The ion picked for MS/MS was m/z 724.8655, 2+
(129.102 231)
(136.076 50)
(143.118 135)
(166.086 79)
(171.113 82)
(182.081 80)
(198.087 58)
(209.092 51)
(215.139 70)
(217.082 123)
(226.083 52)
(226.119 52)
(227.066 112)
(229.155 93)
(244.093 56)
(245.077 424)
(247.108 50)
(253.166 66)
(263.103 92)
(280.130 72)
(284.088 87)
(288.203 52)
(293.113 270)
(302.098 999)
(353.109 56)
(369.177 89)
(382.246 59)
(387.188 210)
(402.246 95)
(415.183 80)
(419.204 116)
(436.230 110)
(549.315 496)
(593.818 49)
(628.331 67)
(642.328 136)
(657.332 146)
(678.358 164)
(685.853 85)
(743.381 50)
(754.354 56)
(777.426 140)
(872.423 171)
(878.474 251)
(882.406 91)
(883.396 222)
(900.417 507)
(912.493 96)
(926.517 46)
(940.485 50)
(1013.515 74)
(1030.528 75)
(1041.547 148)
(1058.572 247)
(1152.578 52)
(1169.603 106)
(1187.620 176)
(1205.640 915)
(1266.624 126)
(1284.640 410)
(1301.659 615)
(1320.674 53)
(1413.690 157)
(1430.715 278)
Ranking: {"QDGNRTVEIRNF": "firm, 99%"}
Modified residues: none | Molecular formula: C60H97N21O21 | Precursor error: -0.2 ppm | Share of listed intensity explained: 42% | Source protein: Large ribosomal subunit protein uL6 (rpl-9, Q95Y90) | Observed mass: 1447.716 Da | Order not fixed by the main ion series: G3-R5
Labelled peaks:
(129.102 231) (?)
(136.076 50) (?)
(143.118 135) (?)
(166.086 79) (y1+)
(171.113 82) (?)
(182.081 80) (?)
(198.087 58) (?)
(209.092 51) (?)
(215.139 70) (?)
(217.082 123) (?)
(226.083 52) (b2-H2O+)
(226.119 52) (?)
(227.066 112) (b2-NH3+)
(229.155 93) (?)
(244.093 56) (b2+)
(245.077 424) (?)
(247.108 50) (?)
(253.166 66) (?)
(263.103 92) (y2-NH3+)
(280.130 72) (y2+)
(284.088 87) (b3-NH3+)
(288.203 52) (?)
(293.113 270) (?)
(302.098 999) (?)
(353.109 56) (?)
(369.177 89) (?)
(382.246 59) (?)
(387.188 210) (?)
(402.246 95) (?)
(415.183 80) (?)
(419.204 116) (y3-NH3+)
(436.230 110) (y3+)
(549.315 496) (y4+)
(593.818 49) (?)
(628.331 67) (?)
(642.328 136) (b11++)
(657.332 146) (?)
(678.358 164) (y5+)
(685.853 85) (?)
(743.381 50) (?)
(754.354 56) (b7-NH3+)
(777.426 140) (y6+)
(872.423 171) (a8+)
(878.474 251) (y7+)
(882.406 91) (b8-H2O+)
(883.396 222) (b8-NH3+)
(900.417 507) (b8+)
(912.493 96) (?)
(926.517 46) (?)
(940.485 50) (?)
(1013.515 74) (?)
(1030.528 75) (?)
(1041.547 148) (?)
(1058.572 247) (?)
(1152.578 52) (b10-NH3+)
(1169.603 106) (b10+)
(1187.620 176) (y10-H2O+)
(1205.640 915) (y10+)
(1266.624 126) (b11-NH3+)
(1284.640 410) (?)
(1301.659 615) (?)
(1320.674 53) (y11+)
(1413.690 157) (?)
(1430.715 278) (?)

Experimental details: The biological material was derived from Caenorhabditis elegans. Conditions of this sample: strain: syp-4::ha(ie29); gfp::cosa-1(meIs8); genotype: HA-tagged SYP-4, GFP-tagged COSA-1; material: meiotic nuclei from germline; time: young adult (48 hours after L1); medium: peptone-enriched nematode growth medium with E. coli OP50; treatment: bait: anti-HA antibody (SYP-4::HA); extract: anti-HA immunoprecipitation, in-gel digestion. Cleaved with chymotrypsin.